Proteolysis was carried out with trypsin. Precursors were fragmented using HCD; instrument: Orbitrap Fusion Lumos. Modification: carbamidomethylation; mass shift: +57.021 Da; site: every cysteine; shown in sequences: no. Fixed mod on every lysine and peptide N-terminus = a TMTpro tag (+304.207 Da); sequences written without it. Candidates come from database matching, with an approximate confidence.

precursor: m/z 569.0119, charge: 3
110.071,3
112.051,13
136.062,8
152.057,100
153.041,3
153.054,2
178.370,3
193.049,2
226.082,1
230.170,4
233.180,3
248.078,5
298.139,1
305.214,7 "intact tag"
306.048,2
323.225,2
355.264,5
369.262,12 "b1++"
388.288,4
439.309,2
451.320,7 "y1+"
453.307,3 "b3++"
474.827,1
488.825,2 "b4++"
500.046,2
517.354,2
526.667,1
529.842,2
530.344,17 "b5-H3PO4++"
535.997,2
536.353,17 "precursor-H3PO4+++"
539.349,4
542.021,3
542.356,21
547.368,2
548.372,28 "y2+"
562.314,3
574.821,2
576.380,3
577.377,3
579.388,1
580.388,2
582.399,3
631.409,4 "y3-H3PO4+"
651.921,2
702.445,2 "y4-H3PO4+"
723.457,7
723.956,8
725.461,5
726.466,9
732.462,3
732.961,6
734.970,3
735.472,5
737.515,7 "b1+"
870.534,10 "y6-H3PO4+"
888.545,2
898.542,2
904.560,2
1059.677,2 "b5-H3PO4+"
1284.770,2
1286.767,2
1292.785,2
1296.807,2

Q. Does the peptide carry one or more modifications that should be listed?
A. Yes. What should be reported: phosphorylation on T5.

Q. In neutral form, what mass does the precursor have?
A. Neutral mass: 1704.014 Da; formula: (m/z − 1.00728) × 3.

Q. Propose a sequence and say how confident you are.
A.
  KPAAT(ph)PK: firm

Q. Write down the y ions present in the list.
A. y1 and y2.